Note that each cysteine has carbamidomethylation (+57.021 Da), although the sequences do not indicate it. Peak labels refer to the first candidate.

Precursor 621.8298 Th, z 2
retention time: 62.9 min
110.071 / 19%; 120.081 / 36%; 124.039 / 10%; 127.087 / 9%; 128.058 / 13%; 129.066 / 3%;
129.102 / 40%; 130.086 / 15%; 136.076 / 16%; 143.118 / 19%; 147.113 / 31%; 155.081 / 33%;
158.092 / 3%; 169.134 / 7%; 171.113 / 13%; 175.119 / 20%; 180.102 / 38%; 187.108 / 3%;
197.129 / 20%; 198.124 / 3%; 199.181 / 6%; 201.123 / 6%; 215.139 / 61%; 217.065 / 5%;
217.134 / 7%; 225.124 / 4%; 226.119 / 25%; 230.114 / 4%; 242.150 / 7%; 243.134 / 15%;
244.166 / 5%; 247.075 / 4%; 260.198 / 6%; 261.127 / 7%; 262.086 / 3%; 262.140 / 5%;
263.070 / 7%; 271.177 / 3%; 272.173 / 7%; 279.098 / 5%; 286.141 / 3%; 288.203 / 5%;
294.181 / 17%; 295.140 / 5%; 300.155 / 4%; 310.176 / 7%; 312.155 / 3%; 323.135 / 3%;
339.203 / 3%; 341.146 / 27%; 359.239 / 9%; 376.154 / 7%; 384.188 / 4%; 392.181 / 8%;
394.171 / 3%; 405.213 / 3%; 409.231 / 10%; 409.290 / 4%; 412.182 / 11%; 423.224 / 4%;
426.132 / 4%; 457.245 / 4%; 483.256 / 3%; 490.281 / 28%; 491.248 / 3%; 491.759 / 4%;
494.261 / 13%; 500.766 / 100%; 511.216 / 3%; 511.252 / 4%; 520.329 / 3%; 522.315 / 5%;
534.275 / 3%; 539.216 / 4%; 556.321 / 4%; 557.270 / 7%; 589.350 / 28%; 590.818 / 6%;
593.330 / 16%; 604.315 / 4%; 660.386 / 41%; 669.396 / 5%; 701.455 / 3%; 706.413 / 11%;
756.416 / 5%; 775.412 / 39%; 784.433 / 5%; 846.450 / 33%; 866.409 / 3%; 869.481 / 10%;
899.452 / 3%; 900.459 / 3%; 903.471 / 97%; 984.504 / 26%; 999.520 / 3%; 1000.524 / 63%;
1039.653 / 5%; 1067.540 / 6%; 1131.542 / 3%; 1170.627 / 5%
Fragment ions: y1 = 175.12, y2 = 288.20, y3 = 359.24, y4 = 490.28, y5 = 589.35, y6 = 660.39, y7 = 775.41, y8 = 846.45, y9 = 903.47, y10 = 1000.52, y10++ = 500.77, b2 = 243.13, y1-NH3 = 158.09, y2-NH3 = 271.18, y10-H2O++ = 491.76, b2-H2O = 225.12, b9-H2O = 866.41, a2 = 215.14, int PG-CO = 127.09, int GA = 129.07, int AV-CO = 143.12, int PG = 155.08, int AV = 171.11, int PGA = 226.12, int DAV = 286.14, int LPGA = 339.20, int PGAD = 341.15, int PGADA = 412.18, int PGADAV = 511.25
Possible sequences: {"ELPGADAVMALR": "firm"}
Chemical formula: C53H91N15O17S
Theoretical neutral mass: 1241.6438 Da
Intensity explained: 54%
Backbone bonds with an ion: 10 of 11
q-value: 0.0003
From protein: Aspartate carbamoyltransferase (pyrB, A0A857DL64)
Protein's organism: Dehalobacter restrictus
Observed mass: 1241.645 Da
Apparently also in the isolation window: LM[Oxidation]DYIVAEFK, charge 2, m/z 622.82; its peaks: y1 = 147.11, b2 = 261.13, y2 = 294.18, b3 = 376.15, y3 = 423.22, y4 = 494.26, b4 = 539.22, y5 = 593.33, y6 = 706.41, y7 = 869.48, y8 = 984.50, y9 = 1131.54

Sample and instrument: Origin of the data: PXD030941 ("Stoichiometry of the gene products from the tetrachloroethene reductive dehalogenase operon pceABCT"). This sample is of Dehalobacter restrictus origin. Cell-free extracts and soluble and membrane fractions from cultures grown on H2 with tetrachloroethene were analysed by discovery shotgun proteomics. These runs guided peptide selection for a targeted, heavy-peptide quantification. The peptides come from proteins digested with trypsin. Recorded with HCD fragmentation (instrument: Orbitrap Exploris 480).